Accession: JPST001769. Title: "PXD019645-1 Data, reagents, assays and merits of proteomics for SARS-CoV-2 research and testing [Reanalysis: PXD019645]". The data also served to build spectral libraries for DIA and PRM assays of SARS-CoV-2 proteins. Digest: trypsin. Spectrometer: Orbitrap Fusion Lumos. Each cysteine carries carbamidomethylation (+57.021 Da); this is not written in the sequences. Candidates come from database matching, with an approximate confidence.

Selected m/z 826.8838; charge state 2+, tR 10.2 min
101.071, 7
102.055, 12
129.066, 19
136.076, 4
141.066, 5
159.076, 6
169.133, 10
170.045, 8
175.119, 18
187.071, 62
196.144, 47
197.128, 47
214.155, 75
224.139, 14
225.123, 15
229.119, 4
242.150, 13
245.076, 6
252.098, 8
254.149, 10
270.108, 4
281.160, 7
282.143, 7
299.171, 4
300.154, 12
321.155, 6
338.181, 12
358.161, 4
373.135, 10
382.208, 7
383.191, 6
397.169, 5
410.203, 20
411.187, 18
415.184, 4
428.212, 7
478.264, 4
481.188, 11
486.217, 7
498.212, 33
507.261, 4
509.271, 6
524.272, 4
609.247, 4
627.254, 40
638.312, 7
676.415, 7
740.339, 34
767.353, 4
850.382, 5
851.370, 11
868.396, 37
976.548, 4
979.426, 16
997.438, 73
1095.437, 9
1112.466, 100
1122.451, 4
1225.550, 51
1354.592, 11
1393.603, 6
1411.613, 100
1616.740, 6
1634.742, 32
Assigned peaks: 101.071 a1 | 102.055 Imm-E | 136.076 Imm-Y | 159.076 int(GE-CO) | 175.119 y1 | 187.071 int(GE) | 214.155 a2 | 224.139 b2-H2O | 225.123 b2-NH3 | 229.119 int(ID) | 242.150 b2 | 245.076 int(DE) | 281.160 b3-H2O | 282.143 b3-NH3 | 299.171 b3 | 300.154 int(IGE) | 321.155 y2-NH3 | 338.181 y2 | 358.161 int(EID) | 373.135 int(DEQ) | 410.203 b4-H2O | 411.187 b4-NH3 | 415.184 int(GEID) | 428.212 b4 | 481.188 y3-NH3 | 486.217 int(IDEQ) | 498.212 y3 | 524.272 b5-NH3 | 609.247 y4-H2O | 627.254 y4 | 638.312 b6-H2O | 740.339 y5 | 767.353 b7-H2O | 850.382 y6-H2O | 851.370 y6-NH3 | 868.396 y6 | 979.426 y7-H2O | 997.438 y7 | 1095.437 y8-NH3 | 1112.466 y8 | 1225.550 y9 | 1354.592 y10 | 1393.603 y11-H2O | 1411.613 y11
Top candidate: QIGEIDEQIECYR
ID confidence: very strong
Alternatives: none
Modified residues: only the fixed ones | Chemical formula: C69H109N19O26S | Monoisotopic mass: 1651.7512 Da | Bond coverage: 11 of 12 | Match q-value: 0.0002 | Stretches of unproven order: Q1-I2